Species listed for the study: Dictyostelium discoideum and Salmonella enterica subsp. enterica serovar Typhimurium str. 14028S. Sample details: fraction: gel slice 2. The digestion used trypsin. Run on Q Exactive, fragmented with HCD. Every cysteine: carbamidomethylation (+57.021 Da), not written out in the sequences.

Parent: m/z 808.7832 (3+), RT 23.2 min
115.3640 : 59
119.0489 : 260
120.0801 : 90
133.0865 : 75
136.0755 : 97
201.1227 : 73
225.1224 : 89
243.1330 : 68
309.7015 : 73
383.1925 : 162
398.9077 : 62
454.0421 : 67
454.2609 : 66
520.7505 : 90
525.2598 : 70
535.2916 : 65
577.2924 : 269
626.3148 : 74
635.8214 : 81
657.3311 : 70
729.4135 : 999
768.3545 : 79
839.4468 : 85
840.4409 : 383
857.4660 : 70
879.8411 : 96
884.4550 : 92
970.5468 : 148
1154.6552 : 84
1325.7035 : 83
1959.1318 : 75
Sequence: ELSNVNQVSSLVALLQPGVEVTK (prob. 90%)
PTMs: none
Theoretical neutral mass: 2423.3272 Da
Error: +0.3 ppm
Intensity explained: 60%
Bonds covered: 7 of 22
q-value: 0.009
Protein's organism: Dictyostelium discoideum
Assignments:
y7: 729.4135
y8: 857.4660
y9: 970.5468
y11: 1154.6552
b2: 243.1330
b6: 657.3311
b8: 884.4550
y8-H2O: 839.4468
y8-NH3: 840.4409
b2-H2O: 225.1224
b5-H2O: 525.2598
b7-NH3: 768.3545
LS internal: 201.1227
PGVE internal: 383.1925